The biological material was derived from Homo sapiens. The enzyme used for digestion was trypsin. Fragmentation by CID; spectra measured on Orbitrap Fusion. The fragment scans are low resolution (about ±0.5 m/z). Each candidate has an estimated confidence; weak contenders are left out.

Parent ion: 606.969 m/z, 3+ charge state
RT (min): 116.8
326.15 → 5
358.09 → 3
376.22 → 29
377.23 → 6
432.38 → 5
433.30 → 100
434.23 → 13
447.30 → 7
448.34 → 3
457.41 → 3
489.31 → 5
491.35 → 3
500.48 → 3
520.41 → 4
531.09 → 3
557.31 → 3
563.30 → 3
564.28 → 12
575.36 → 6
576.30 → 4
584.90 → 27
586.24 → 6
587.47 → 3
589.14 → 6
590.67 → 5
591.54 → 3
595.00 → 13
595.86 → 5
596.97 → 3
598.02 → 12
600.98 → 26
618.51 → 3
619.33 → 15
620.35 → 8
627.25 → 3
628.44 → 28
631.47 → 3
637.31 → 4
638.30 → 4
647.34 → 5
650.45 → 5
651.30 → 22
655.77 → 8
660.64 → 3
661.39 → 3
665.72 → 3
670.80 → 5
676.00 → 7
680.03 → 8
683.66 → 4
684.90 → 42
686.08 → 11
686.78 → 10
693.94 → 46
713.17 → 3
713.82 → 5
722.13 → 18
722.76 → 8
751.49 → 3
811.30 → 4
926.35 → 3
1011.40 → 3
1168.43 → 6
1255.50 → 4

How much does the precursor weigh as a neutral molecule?
First m/z − 1.00728, then × 3: 1817.885 Da.

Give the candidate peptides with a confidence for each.
NSDMHLLDLESMGK[TMT6plex] [high]

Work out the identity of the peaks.
y1	376.22
y2	433.30
y3	564.28
y4	651.30
y4 2+	326.15
y10 2+	686.78
b7	811.30
b8	926.35
b10	1168.43
b10 2+	584.90
b11	1255.50
b11 2+	628.44
b12 2+	693.94
b13 2+	722.13
b11-H2O 2+	619.33
b12-H2O 2+	684.90
precursor-H2O 3+	600.98
y1 M+1	377.23
y2 M+1	434.23

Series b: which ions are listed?
b7, b8, b10, b11, b12 and b13.

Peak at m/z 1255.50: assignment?
The ion b11 gives the peak at m/z 1255.50; it corresponds to the first 11 residues (NSDMHLLDLES), charge 1+.